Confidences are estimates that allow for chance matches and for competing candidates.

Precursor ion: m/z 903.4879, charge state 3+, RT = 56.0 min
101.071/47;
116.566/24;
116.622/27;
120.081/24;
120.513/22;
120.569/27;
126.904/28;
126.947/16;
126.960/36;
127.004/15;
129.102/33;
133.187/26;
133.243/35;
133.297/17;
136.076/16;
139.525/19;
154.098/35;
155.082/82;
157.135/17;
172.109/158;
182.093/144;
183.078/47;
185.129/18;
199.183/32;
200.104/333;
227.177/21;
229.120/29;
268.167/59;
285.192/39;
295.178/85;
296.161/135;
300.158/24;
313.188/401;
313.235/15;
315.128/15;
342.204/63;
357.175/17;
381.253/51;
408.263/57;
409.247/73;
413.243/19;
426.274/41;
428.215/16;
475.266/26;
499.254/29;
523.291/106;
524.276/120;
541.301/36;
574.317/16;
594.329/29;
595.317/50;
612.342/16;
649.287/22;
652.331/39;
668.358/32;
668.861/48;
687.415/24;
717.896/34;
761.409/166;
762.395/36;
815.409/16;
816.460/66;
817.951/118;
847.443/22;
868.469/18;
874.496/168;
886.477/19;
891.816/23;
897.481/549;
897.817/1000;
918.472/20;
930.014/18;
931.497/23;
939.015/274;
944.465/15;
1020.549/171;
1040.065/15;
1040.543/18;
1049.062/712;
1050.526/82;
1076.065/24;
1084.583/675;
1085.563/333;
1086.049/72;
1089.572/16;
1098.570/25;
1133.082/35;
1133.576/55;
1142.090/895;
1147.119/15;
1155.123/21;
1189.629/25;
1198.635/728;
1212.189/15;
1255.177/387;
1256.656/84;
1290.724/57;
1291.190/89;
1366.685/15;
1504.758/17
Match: QAILDAGYELISVFTRDELVAAARS
Certainty: 99%
Next best: none
PTMs: none
Formula: C120H194N32O39
Mass error: +8.8 ppm
Matched intensity: 84%
Cleavages seen: 16 of 24
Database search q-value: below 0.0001
Source protein: Orotate phosphoribosyltransferase (pyrE, Q727B2)
Observed mass: 2707.442 Da
Stretches of unproven order: Q1-A2, F14-R16, L19-V20, A21-S25
Annotated peaks: 101.07: a1, 120.08: Imm-F, 136.08: Imm-Y, 157.14: AI-CO internal, 172.11: a2, 182.09: b2-H2O, 183.08: b2-NH3, 185.13: AI internal, 199.18: IL-CO internal, 200.10: b2, 227.18: IL internal, 229.12: LD internal, 285.19: a3, 295.18: b3-H2O, 296.16: b3-NH3, 300.16: LDA internal, 313.19: b3, 342.20: ILD internal, 408.26: b4-H2O, 409.25: b4-NH3, 413.24: AILD internal, 426.27: b4, 475.27: y5, 523.29: b5-H2O, 524.28: b5-NH3, 541.30: b5, 594.33: b6-H2O, 595.32: b6-NH3, 612.34: b6, 652.33: b7-NH3, 668.36: y12++, 668.86: y12++ isotope, 687.42: y7, 717.90: y13++, 761.41: y14++, 816.46: y8, 817.95: y15++, 874.50: y16++, 897.48: precursor-H2O+++, 897.82: precursor-NH3+++, 930.01: y17-H2O++, 931.50: y9, 939.02: y17++, 1020.55: y18++, 1040.54: y19-NH3++, 1049.06: y19++, 1076.07: y20-NH3++, 1084.58: y20++, 1133.08: y21-H2O++, 1133.58: y21-NH3++, 1142.09: y21++, 1189.63: y22-H2O++, 1198.64: y22++, 1255.18: y23++, 1256.66: b12-H2O

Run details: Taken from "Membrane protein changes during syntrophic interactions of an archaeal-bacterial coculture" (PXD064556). The study's record names Nitratidesulfovibrio vulgaris str. Hildenborough and Methanococcus maripaludis S2. Experimental condition: material: whole cells; medium: CCMA medium, anaerobic, 37 °C; time: stationary phase. Proteins were digested with trypsin. Spectra were recorded on Orbitrap Exploris 480 using HCD fragmentation.